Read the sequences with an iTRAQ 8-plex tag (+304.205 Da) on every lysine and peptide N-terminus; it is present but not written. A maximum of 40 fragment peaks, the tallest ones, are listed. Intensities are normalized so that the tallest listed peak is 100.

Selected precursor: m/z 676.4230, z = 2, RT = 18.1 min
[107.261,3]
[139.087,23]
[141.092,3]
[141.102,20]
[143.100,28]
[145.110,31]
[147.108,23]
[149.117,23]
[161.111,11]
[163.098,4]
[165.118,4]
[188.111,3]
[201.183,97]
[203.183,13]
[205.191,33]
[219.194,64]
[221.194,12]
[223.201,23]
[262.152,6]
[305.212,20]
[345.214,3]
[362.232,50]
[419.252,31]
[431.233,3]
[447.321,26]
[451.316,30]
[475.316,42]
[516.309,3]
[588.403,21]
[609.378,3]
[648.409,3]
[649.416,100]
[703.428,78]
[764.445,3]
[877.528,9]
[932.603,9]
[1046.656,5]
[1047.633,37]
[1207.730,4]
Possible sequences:
1) GIIDPTK (0.99)
Modified residues: only the fixed ones
Molecular formula: C47[13C]14H106N14[15N]2O17
Precursor error: -1.3 ppm
Share of listed intensity explained: 42%
Neutral mass: 1350.831 Da
Order taken from the database: P5-T6
Annotated peaks: whole tag 305.212, b1 362.232, a2 447.321, y1 451.316, b2 475.316, b3 588.403, y3 649.416, b4 703.428, y4 764.445, y5 877.528

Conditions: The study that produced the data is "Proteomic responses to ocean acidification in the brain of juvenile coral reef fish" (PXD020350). The sample was taken from Acanthochromis polyacanthus. Recorded for this sample: material: whole brain; time: juvenile, 5 weeks old; extract: protein, tryptic peptides, SCX fractionated; mixed channels: control and elevated CO2 (short-term, long-term, inter-generational) for sensitive and tolerant parental phenotypes. The sample was digested using trypsin. Analysis was carried out on Q Exactive HF.